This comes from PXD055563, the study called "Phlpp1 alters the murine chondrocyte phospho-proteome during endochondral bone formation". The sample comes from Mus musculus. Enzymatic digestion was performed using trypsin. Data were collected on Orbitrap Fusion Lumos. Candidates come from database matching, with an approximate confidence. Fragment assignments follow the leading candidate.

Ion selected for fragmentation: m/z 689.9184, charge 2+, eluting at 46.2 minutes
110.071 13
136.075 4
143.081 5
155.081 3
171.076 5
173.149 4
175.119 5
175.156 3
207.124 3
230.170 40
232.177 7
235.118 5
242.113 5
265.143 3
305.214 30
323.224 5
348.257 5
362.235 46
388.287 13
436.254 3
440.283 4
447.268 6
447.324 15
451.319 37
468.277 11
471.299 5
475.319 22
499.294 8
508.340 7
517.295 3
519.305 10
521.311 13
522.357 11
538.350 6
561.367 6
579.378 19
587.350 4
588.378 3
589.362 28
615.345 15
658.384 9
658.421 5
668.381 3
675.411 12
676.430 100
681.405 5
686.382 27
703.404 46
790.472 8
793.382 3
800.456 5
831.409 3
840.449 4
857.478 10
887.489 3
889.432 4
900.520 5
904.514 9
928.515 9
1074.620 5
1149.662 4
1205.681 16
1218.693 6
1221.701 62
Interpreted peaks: 451.319: y1 | 522.357: y2 | 579.378: y3 | 676.430: y4 | 790.472: y5 | 904.514: y6 | 362.235: b1 | 475.319: b2 | 589.362: b3 | 703.404: b4 | 800.456: b5 | 857.478: b6 | 928.515: b7 | 658.421: y4-18 | 887.489: y6-17 | 686.382: b4-17 | 840.449: b6-17 | 447.324: a2 | 561.367: a3 | 675.411: a4 | 900.520: a7 | 681.405: precursor-17^2+ | 155.081: internal-PG | 305.214: tag ion
Possible sequences:
- [TMTpro]-GINNPGAK[TMTpro] [99%]
Modified residues: a TMTpro tag on the N-terminus and a TMTpro tag on K8
Formula: C48[13C]14H105N13[15N]4O17
Calculated mass: 1377.8225 Da
Precursor error: -0.2 ppm
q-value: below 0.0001
Protein match: Protein sidekick-2 (Sdk2, Q6V4S5)
Protein positions: 1560-1567
Neutral mass: 1377.822 Da